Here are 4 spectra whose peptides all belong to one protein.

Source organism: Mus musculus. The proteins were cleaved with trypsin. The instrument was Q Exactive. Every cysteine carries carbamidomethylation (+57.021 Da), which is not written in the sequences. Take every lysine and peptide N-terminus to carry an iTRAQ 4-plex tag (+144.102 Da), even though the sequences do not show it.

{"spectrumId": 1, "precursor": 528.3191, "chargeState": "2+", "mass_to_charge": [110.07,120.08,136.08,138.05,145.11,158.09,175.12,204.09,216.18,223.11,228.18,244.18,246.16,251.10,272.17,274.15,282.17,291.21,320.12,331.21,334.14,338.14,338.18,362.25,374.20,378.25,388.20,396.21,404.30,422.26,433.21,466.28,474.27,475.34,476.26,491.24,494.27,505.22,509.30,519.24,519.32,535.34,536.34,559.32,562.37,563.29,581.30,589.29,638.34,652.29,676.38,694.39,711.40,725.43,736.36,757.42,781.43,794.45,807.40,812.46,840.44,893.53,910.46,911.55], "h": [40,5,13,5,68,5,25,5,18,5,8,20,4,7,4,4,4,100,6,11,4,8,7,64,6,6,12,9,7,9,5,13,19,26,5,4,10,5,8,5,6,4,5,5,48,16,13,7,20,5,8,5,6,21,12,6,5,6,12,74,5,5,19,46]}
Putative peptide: VSYSLAK [99%]
Identified fragments:
ion	m/z
y1	291.21
y6	812.46
whole tag	145.11
y2	362.25
y4	562.37
y3	475.34
y5	725.43
b1	244.18
a1	216.18
b4-H2O	563.29
b4	581.30
Imm-Y	136.08
a3	466.28
b2	331.21
b3	494.27
int. SYS	338.14
b5-H2O	676.38
int. SY	251.10
y6-H2O	794.45
int. SYS-H2O	320.12
precursor-H2O²⁺	519.32
b3-H2O	476.26
int. SY-CO	223.11
b5	694.39

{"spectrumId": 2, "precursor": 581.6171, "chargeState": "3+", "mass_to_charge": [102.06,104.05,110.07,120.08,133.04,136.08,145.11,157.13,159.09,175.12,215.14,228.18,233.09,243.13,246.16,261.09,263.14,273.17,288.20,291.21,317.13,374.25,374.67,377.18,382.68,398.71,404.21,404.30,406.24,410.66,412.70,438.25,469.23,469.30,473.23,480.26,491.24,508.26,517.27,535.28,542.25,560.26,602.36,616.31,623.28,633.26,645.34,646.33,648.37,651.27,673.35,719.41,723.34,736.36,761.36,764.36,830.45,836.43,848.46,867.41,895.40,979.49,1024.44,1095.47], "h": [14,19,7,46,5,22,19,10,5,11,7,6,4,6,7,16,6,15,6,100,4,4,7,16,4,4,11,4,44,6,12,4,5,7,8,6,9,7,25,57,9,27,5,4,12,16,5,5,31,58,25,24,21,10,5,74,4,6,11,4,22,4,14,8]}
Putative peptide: QMSCLMEALEDK [99%]
Identified fragments:
ion	m/z
y1	291.21
b5	764.36
b4	651.27
y3	535.28
y2	406.24
y4	648.37
y3-H2O	517.27
y5	719.41
b6	895.40
Imm-M	104.05
whole tag	145.11
b4-H2O	633.26
int. ME	261.09
b1	273.17
b7	1024.44
Imm-E	102.06
a4	623.28
b2	404.21
a5	736.36
b3	491.24
b8	1095.47
b3-H2O	473.23
int. LE-CO	215.14
int. LE	243.13
Imm-C(cam)	133.04
int. ME-CO	233.09
y7	979.49

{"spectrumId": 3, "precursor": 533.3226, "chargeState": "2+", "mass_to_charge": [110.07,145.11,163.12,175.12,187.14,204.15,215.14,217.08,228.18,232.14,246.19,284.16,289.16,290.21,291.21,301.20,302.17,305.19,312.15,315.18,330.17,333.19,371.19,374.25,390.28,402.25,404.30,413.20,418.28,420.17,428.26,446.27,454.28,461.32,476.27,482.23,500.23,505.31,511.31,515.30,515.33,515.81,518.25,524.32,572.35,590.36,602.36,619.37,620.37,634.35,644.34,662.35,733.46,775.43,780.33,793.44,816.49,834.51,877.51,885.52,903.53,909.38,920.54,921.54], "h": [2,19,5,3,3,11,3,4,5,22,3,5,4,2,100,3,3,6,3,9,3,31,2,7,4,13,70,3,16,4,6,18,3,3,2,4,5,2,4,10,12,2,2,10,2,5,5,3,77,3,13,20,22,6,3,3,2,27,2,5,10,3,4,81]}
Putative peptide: STISEIK [95%]
Identified fragments:
ion	m/z
y1	291.21
y4	620.37
y2	404.30
b2	333.19
y6	834.51
b1	232.14
y5	733.46
b5	662.35
whole tag	145.11
b3	446.27
a3	418.28
b5-H2O	644.34
y3-H2O	515.33
a1	204.15
precursor-H2O²⁺	524.32
b4-H2O	515.30
b2-H2O	315.18
b6	775.43
b3-H2O	428.26
a2	305.19
y4-H2O	602.36
int. TIS-H2O	284.16
int. SE	217.08
a5	634.35
int. TI-CO	187.14
int. ISE-H2O	312.15
int. ISE	330.17
int. TI	215.14
int. TIS	302.17
y6-H2O	816.49

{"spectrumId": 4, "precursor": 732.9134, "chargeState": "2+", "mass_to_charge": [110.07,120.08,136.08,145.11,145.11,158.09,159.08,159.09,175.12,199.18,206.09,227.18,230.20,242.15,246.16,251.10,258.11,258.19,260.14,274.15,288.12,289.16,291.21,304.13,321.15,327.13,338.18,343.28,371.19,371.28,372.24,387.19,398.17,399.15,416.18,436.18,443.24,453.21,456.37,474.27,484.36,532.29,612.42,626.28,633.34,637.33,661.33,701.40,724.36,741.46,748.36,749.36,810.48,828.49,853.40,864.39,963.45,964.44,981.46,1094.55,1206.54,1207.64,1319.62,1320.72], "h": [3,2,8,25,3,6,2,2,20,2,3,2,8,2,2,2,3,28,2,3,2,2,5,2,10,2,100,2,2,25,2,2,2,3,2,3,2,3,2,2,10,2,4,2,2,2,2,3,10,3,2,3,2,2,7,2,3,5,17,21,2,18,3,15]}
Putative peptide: IIIQESALDYR [99%]
Identified fragments:
ion	m/z
y2	338.18
b1	258.19
whole tag	145.11
b2	371.28
y9	1094.55
y1	175.12
y10	1207.64
y8	981.46
y6	724.36
y2-NH3	321.15
b3	484.36
Imm-Y	136.08
a1	230.20
y7	853.40
y1-NH3	158.09
y8-NH3	964.44
b4	612.42
y8-H2O	963.45
y3	453.21
b5	741.46
y3-NH3	436.18
int. QE	258.11
int. II	227.18
a2	343.28
y5	637.33
b6	828.49
int. IQ	242.15
int. QESA	416.18
a3	456.37
b6-H2O	810.48
int. II-CO	199.18
int. SALD	387.19
int. SA	159.08
int. IQE	371.19
int. ESA	288.12

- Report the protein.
  Golgi apparatus protein 1 (Glg1, Q61543).

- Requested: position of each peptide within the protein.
  STISEIK (178-184), VSYSLAK (364-370), IIIQESALDYR (986-996), QMSCLMEALEDK (1085-1096).

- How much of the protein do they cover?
  3% of the protein: 37 of 1175 residues.